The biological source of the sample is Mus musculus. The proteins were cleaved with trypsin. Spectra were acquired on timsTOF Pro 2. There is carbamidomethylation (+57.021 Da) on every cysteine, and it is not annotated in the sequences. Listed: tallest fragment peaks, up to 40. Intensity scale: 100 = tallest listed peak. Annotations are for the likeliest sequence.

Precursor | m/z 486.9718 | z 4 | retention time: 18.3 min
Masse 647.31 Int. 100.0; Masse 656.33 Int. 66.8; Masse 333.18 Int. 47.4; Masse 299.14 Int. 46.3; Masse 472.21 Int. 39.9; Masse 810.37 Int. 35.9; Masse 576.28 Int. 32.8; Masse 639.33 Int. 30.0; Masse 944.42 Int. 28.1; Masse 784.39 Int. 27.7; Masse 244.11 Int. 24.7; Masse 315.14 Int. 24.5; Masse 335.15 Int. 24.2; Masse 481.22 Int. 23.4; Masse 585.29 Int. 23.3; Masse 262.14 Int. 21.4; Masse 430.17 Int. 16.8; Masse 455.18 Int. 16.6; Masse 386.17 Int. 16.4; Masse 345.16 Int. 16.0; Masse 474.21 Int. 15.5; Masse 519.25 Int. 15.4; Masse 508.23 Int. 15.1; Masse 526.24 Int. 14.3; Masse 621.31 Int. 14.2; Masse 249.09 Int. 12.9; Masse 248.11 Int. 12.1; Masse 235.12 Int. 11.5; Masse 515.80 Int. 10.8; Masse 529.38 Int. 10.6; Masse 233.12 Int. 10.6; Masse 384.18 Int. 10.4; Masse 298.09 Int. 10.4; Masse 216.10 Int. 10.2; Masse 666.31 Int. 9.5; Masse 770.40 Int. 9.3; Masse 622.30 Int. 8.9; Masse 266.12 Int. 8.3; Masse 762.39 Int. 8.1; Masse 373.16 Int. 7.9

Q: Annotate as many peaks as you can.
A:
  216.10 SQ internal
  235.12 HP internal
  248.11 b(2)-18
  249.09 b(2)-17
  262.14 y(6)^3
  266.12 b(2)
  335.15 y(2)
  345.16 b(3)-18
  384.18 y(6)-17^2
  455.18 y(3)-17
  472.21 y(3)
  508.23 b(4)-18
  526.24 b(4)
  585.29 y(4)
  621.31 b(5)-18
  622.30 b(5)-17
  639.33 b(5)
  656.33 y(5)
  784.39 y(6)
  944.42 y(7)

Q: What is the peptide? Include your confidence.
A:
1. QHPYLFSQCQAIHCR (0.90)
Likely co-fragmented peptide: YYAGWADK (2+, m/z 487.22): y(3) 333.18, y(4) 519.25, y(5) 576.28, y(6) 647.31, y(7) 810.37